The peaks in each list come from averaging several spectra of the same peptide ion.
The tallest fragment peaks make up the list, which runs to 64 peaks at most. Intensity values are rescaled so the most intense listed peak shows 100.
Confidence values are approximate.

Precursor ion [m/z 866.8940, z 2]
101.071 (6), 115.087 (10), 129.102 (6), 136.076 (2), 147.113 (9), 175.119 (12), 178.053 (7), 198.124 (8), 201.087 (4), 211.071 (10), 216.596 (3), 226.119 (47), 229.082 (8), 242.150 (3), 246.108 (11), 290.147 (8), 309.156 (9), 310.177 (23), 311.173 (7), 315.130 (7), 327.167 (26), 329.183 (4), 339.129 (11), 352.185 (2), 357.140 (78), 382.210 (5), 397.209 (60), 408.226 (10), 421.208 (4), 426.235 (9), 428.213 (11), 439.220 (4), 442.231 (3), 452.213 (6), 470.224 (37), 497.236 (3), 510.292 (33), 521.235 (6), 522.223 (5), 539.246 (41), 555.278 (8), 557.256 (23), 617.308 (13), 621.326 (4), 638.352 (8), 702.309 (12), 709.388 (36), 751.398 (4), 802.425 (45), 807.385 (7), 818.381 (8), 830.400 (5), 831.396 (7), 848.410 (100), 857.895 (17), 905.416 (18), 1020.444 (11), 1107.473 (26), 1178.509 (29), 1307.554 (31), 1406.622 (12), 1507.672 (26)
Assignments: 226.12 is b2; 1307.55 is y12; 1178.51 is y11; 327.17 is b3; 1107.47 is y10; 1507.67 is y14; 905.42 is y8; 857.90 is p-H2O^2; 617.31 is y5; 175.12 is y1; 1406.62 is y13; 1020.44 is y9; 408.23 is b4-H2O; 309.16 is b3-H2O; 426.24 is b4; 555.28 is b5; 818.38 is y7; 198.12 is a2; 290.15 is y2; 311.17 is int(QTV-H2O); 101.07 is imm. Q; 329.18 is int(QTV)
Top candidate: PQTVEASDSSNPMVDR, very high
Backbone bonds with an ion: 11 of 15 | Order not fixed by the main ion series: P1-Q2, S10-N11, P12-V14

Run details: The sample material stems from Escherichia coli. Ions fragmented via HCD.